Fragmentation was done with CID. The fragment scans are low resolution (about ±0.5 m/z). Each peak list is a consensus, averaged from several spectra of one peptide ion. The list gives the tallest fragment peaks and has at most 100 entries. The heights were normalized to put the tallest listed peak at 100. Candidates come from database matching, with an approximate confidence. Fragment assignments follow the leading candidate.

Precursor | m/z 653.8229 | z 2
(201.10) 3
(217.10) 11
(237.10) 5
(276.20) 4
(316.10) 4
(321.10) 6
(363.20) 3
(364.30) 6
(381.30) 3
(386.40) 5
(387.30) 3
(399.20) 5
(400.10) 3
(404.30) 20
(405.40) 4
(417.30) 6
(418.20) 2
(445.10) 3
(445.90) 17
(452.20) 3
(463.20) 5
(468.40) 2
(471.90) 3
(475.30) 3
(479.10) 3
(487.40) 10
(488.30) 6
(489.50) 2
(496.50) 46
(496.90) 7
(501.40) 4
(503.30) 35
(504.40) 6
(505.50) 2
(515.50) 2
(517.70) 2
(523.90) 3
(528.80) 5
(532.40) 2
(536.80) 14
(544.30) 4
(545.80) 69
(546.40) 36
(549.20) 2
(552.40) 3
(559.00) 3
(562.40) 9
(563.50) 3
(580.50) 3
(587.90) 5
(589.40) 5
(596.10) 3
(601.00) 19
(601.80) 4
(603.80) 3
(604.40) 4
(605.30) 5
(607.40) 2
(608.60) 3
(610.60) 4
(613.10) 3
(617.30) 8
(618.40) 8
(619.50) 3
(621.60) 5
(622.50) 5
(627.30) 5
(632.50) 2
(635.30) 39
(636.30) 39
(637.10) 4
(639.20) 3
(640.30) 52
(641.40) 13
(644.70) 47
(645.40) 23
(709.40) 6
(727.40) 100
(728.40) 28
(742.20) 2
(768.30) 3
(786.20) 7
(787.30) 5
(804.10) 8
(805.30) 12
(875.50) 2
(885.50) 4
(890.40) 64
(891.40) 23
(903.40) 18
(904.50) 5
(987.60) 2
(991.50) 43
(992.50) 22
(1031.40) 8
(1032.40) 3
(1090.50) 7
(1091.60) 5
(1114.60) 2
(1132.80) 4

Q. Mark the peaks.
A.
217.10  b2
276.20  y2
316.10  b3
399.20  b4-H2O
404.30  y3
405.40  y3 iso1
417.30  b4
418.20  b4 iso1
445.90  y7++
487.40  y8-H2O++
496.50  y8++
503.30  y4
504.40  y4 iso1
536.80  y9-H2O++
545.80  y9++
562.40  b5-H2O
563.50  b5-H2O iso1
640.30  y5
641.40  y5 iso1
644.70  parent-H2O++
709.40  y6-H2O
727.40  y6
728.40  y6 iso1
885.50  b8-H2O
890.40  y7
891.40  y7 iso1
903.40  b8
904.50  b8 iso1
991.50  y8
992.50  y8 iso1
1031.40  b9
1032.40  b9 iso1
1090.50  y9
1091.60  y9 iso1
1114.60  b10-H2O

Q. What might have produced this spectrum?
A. SEVTYSHVQTR - 99%

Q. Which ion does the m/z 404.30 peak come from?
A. The ion y3 gives the peak at m/z 404.30; it corresponds to the last 3 residues (QTR), charge 1+.

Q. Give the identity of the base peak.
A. m/z 727.40 is due to y6, that is, the last 6 residues (SHVQTR), charge 1+.

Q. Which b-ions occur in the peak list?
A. b2, b3, b4, b8 and b9.